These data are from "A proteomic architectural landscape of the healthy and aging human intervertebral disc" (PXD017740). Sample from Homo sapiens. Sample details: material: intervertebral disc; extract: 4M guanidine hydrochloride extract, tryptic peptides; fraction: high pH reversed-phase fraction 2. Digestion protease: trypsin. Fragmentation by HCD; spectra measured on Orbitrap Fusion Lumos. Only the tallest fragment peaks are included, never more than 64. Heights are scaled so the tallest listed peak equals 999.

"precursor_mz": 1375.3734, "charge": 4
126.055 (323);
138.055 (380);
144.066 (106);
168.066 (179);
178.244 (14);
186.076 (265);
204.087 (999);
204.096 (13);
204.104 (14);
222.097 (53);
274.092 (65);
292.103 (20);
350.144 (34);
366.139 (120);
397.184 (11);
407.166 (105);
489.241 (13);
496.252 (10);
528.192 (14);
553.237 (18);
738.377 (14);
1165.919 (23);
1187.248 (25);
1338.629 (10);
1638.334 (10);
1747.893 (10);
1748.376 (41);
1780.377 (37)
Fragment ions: -
Best match: unidentified